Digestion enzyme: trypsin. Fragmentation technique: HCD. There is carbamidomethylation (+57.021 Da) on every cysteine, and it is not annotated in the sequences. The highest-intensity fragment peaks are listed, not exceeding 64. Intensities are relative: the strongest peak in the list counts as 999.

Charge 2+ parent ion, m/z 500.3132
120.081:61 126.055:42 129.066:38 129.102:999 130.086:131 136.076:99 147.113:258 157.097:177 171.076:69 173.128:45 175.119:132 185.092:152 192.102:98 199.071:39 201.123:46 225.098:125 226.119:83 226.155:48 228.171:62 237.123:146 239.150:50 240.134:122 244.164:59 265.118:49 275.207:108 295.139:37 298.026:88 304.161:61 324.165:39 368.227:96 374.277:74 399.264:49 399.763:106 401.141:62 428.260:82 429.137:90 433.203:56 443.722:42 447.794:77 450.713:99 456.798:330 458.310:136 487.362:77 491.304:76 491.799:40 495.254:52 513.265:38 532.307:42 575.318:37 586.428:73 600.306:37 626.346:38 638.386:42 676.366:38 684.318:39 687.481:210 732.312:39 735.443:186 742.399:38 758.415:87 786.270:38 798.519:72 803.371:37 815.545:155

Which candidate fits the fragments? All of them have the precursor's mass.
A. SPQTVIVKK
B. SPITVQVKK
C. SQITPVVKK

Best fit: A

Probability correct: 0.99
Fragment ions:
129.102  y1-H2O
456.798  y8 2+
147.113  y1
687.481  y6
157.097  a2
815.545  y7
185.092  b2
130.086  y1-NH3
275.207  y2
399.763  y7-NH3 2+
447.794  y8-H2O 2+
487.362  y4
491.304  prec-H2O 2+
374.277  y3
586.428  y5
495.254  b5-H2O
399.264  y7-H2O 2+
638.386  PQTVIV internal
491.799  prec-NH3 2+
626.346  b6
513.265  b5
295.139  b3-H2O